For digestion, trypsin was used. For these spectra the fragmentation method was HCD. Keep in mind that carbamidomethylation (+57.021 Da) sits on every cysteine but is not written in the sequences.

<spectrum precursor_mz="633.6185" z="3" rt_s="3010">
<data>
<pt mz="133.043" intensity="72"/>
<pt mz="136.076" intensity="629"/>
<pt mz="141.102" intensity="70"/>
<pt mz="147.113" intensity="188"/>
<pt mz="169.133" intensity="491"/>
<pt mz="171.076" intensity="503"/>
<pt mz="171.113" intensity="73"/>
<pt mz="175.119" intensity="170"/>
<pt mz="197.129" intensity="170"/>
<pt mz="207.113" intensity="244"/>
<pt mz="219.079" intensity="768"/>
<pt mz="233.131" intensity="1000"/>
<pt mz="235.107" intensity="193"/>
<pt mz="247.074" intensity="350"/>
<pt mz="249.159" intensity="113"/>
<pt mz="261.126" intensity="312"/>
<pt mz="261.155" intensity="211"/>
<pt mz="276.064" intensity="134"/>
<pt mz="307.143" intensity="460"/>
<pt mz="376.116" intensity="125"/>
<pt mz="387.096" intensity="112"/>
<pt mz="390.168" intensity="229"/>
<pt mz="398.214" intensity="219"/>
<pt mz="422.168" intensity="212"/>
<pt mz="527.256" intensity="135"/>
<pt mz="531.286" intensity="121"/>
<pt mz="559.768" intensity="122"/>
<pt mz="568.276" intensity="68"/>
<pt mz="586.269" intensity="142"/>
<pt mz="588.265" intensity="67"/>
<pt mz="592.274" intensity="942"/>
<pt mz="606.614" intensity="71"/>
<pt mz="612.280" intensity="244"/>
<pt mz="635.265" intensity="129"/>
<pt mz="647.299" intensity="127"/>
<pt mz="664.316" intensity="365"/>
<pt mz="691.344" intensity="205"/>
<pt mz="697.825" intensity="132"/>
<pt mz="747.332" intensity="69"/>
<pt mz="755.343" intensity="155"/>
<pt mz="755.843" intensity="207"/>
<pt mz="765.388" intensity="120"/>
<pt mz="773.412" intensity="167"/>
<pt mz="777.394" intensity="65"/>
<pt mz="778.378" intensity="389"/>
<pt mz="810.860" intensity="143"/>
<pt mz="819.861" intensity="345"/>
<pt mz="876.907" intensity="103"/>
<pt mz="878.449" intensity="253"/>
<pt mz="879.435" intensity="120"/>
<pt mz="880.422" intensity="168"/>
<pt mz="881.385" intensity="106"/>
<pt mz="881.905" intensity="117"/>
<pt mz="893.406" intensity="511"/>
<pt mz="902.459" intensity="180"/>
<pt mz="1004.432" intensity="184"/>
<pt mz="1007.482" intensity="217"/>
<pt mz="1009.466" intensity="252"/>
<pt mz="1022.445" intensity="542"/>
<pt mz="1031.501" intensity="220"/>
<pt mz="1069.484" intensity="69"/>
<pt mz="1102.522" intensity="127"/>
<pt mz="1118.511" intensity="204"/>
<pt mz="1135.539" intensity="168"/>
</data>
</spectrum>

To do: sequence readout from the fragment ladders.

Precursor m/z = 633.6185, charge = 3+, neutral mass = 1897.834 Da.

Reading the y ions from the C-terminus, with water plus a proton (19.018) as the start:
y1 147.113: +128.095 = K
y2 261.155: +114.042 = N
y3 398.214: +137.059 = H
y4 527.256: +129.042 = E
y5 664.316: +137.060 = H
y6 777.394: +113.078 = L/I
y7 878.449: +101.055 = T
y8 1007.482: +129.033 = E
y9 1135.539: +128.057 = Q
Gap between the last y ion and the whole peptide (MH+): 763.30 = a stretch of undetermined residues

b series, reading in from the N-terminus, initial value a proton (1.007):
b2 261.126: +260.119 = a gap (could be L/I + M(+15.99), or P + Y, in either order)
b3 390.168: +129.042 = E

Joining the ladders at b 390.168 and y 1135.539: 374.14 = a stretch of undetermined residues

So far the sequence reads <260.119>E<374.14>QETLHEHNK, with masses in place of the unread parts. Any L could be I.

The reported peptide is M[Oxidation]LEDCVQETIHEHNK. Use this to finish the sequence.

The gap of 260.119 is M[Oxidation]L, calculated 260.119.
The gap of 374.14 is DC[Carbamidomethyl]V, calculated 374.126.
The peptide's calculated mass is 1897.830 Da.

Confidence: almost certain
Explained peaks: 233.131 a2, 664.316 y5, 261.126 b2, 878.449 y7, 612.280 prec-CH4SO+++, 390.168 b3, 398.214 y3, 1007.482 y8, 261.155 y2, 755.843 y12++ iso1, 1118.511 y9-NH3, 147.113 y1, 197.129 b2-CH4SO, 1135.539 y9, 755.343 y12++, 810.860 y13-H2O++, 527.256 y4, 697.825 y11++, 647.299 y5-NH3, 559.768 y9-NH3++, 133.043 immonium C(cam), 568.276 y9++, 777.394 y6